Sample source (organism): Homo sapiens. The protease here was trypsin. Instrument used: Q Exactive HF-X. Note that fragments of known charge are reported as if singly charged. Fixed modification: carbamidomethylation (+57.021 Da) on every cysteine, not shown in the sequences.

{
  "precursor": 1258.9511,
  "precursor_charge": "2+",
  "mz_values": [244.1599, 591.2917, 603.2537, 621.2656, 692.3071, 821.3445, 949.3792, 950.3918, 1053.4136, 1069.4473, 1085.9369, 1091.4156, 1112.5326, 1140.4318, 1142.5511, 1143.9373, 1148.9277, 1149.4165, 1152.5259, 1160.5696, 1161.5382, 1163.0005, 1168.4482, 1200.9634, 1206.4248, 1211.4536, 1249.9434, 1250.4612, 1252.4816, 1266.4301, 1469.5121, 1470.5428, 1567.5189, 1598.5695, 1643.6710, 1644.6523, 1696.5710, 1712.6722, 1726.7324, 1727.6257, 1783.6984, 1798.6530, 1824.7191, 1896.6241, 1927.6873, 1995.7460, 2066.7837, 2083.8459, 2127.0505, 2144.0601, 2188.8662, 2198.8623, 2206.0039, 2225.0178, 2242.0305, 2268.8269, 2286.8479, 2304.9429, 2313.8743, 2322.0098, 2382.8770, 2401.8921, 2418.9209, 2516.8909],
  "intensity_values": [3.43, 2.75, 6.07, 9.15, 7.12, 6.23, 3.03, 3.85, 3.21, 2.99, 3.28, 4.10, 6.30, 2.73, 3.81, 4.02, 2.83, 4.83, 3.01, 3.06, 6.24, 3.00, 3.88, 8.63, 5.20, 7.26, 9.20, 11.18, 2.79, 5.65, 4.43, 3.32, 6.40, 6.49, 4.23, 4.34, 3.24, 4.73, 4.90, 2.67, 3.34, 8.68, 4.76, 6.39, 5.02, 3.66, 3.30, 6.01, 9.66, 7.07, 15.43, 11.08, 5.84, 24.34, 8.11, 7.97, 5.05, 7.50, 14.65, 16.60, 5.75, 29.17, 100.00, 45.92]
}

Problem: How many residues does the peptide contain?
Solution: 22 residues.

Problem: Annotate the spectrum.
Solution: 1266.4301 -> y_11 | 1567.5189 -> y_14 +GED | 1696.5710 -> y_15 +E | 1896.6241 -> y_17 +AE | 2286.8479 -> y_20 +EK[Label:2H(4)]E | 1143.9373 -> y_20^2+ | 2401.8921 -> y_21 +D | 621.2656 -> b_5 | 692.3071 -> b_6 +A | 821.3445 -> b_7 +E | 950.3918 -> b_8 +E | 1643.6710 -> b_14 | 1995.7460 -> b_17 +S[Phospho]AN | 1091.4156 -> b_19^2+ +GE | 1148.9277 -> b_20^2+ +D | 1206.4248 -> b_21^2+ +D | 1053.4136 -> y_10-H3PO4 | 1168.4482 -> y_11-H3PO4 | 1469.5121 -> y_14-H3PO4 | 1598.5695 -> y_15-H3PO4 | 1727.6257 -> y_16-H3PO4 | 1798.6530 -> y_17-H3PO4 | 1927.6873 -> y_18-H3PO4 | 2188.8662 -> y_20-H3PO4 | 2268.8269 -> y_20-H2O | 603.2537 -> b_5-H2O | 1712.6722 -> b_15-H3PO4 | 1783.6984 -> b_16-H3PO4 | 949.3792 -> b_17-H3PO4^2+ | 2083.8459 -> b_19-H3PO4 | 2198.8623 -> b_20-H3PO4 | 1140.4318 -> b_20-NH3^2+ | 2313.8743 -> b_21-H3PO4 | 1249.9434 -> prec-H2O^2+ | 1250.4612 -> prec-NH3^2+

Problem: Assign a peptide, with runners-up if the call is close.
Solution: DDEK[Label:2H(4)]EAEEGEDDR[Label:13C(6)]DS[Phospho]ANGEDDS
Chance of being right: 99%

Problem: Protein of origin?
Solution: Heterogeneous nuclear ribonucleoproteins C1/C2 (HNRNPC, P07910), residues 285 to 306.

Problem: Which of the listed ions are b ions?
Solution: b5, b6, b7, b8, b14, b17, b19, b20 and b21.

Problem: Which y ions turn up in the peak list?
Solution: y11, y14, y15, y17, y20 and y21.